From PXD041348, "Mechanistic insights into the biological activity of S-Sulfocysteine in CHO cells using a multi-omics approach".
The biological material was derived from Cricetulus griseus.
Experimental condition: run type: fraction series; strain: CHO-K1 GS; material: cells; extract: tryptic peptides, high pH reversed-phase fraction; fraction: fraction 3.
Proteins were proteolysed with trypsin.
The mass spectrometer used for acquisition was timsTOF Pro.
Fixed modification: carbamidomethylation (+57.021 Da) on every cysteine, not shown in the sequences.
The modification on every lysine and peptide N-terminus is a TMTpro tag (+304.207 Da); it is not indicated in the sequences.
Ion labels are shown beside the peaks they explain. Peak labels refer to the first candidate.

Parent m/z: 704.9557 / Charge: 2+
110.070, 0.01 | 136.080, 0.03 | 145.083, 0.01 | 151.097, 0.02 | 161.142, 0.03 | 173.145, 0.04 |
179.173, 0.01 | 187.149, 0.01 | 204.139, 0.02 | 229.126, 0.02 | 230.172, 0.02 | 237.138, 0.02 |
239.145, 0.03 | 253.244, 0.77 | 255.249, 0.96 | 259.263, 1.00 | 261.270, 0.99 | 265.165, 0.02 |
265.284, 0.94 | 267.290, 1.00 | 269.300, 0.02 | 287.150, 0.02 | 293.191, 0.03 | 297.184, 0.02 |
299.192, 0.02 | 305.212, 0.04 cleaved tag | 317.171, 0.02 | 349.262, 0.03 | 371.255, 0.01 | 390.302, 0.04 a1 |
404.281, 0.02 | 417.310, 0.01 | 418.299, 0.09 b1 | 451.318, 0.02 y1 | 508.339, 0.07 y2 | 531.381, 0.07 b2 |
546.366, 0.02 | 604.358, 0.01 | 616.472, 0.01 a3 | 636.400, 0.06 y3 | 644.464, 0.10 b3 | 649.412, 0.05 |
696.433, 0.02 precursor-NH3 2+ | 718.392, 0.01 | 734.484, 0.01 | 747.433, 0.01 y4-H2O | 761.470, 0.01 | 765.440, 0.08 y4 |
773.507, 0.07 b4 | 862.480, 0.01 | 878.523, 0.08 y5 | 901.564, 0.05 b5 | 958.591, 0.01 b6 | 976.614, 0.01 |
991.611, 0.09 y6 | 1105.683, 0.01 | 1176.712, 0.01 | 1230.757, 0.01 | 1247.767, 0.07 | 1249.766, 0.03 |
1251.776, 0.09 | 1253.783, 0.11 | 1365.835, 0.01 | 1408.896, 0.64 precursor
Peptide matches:
1) ILLEQGK (75%)
2) LLLEQGK (10%)
Neutral mass: 1407.897 Da